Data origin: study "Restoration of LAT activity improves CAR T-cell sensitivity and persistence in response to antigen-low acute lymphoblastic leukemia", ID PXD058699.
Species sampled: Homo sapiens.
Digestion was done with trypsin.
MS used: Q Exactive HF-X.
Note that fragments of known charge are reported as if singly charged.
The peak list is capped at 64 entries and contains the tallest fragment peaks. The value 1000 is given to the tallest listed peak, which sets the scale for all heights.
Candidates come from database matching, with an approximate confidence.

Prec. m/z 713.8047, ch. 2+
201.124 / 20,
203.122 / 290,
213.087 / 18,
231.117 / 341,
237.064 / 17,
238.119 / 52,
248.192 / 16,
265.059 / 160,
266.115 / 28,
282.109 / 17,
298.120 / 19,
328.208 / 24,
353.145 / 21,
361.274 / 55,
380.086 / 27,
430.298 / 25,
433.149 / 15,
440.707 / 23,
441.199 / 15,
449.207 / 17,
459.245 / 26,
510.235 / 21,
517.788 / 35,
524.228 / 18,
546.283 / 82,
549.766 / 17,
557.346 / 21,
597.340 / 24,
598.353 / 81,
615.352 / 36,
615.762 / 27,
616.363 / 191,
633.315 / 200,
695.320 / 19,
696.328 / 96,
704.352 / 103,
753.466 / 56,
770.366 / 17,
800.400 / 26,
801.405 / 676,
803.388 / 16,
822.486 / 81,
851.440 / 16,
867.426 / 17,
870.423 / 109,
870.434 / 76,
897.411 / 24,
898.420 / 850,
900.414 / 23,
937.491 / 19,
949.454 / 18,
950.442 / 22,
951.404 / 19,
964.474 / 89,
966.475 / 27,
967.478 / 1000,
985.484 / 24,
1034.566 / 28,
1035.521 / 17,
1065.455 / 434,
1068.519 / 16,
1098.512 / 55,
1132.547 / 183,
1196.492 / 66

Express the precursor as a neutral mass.
Neutral mass: 1425.595 Da; formula: (m/z − 1.00728) × 2.

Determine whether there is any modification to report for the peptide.
Yes, modified as follows: phosphorylation on S5 and a heavy SILAC label on R12.

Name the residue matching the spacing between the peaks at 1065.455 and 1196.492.
The residue matching the gap of 131.037 is methionine (M), residue mass 131.040.

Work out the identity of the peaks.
[(328.21, "y2"), (459.25, "y3"), (546.28, "y4"), (633.32, "y5"), (704.35, "y6"), (801.41, "y7"), (1065.46, "y9"), (1196.49, "y10"), (231.12, "b2"), (870.42, "y8-H3PO4"), (967.48, "y9-H3PO4"), (524.23, "y9-H2O++"), (1098.51, "y10-H3PO4"), (549.77, "y10-H3PO4++"), (441.20, "b4-H2O"), (696.33, "b7-H3PO4"), (203.12, "a2"), (237.06, "internal PS[Phospho]-CO"), (265.06, "internal PS[Phospho]"), (433.15, "internal PS[Phospho]PA")]

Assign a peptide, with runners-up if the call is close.
VMMPS[Phospho]PASSMFR[Label:13C(6)]
Match confidence: 99%

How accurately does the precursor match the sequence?
The deviation from the calculated m/z of 713.8048 is -0.2 ppm.